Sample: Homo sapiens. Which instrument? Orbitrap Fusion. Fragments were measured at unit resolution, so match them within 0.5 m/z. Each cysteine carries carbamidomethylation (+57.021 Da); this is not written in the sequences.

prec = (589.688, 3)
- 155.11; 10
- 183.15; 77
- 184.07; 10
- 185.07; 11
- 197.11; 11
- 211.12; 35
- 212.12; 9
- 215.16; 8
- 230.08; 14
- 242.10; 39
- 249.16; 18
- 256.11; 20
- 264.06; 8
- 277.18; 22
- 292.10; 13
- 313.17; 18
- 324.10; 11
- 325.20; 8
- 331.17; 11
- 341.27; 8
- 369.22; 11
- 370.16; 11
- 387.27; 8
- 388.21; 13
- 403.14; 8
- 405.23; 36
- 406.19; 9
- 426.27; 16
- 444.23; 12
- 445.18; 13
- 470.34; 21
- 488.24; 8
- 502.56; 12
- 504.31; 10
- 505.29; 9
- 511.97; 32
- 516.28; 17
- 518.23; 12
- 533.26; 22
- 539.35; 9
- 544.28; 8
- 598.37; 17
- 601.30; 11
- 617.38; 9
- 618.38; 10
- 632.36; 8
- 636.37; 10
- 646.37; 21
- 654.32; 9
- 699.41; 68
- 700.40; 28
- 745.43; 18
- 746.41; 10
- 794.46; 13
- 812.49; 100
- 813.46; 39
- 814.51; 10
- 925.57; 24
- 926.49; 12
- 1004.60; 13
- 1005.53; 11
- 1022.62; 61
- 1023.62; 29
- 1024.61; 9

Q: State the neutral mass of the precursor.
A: 1766.042 Da. Working: subtract the proton mass 1.00728 from the m/z, then multiply by 3.

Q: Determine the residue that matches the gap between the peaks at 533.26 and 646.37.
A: Delta = 113.11; match: leucine or isoleucine (L/I) (residue mass 113.08).

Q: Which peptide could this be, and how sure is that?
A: GALQYLVPILTQTLTK[Label:13C(6)15N(2)] (0.99)

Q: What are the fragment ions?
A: y1 (155.11), b3 (242.10), y2 (256.11), y6-18(2+) (341.27), y3 (369.22), y4 (470.34), y9(2+) (511.97), b5-17 (516.28), b5 (533.26), y5 (598.37), a6 or y11(2+) (618.38), b6 (646.37), y6 (699.41), y6 M+1 (700.40), b7 (745.43), b7 M+1 (746.41), y7-18 (794.46), y7 (812.49), y7 M+1 (813.46), y8 (925.57), y8 M+1 (926.49), y9 (1022.62), y9 M+1 (1023.62)

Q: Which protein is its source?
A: Importin subunit beta-1 (KPNB1, Q14974), residues 317 to 332.

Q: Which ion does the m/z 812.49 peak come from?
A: m/z 812.49 is labelled y7, which refers to the last 7 residues (LTQTLTK), charge 1+.

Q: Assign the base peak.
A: m/z 812.49 represents y7, namely the last 7 residues (LTQTLTK), charge 1+.

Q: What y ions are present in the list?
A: y1, y2, y3, y4, y5, y6, y7, y8 and y9.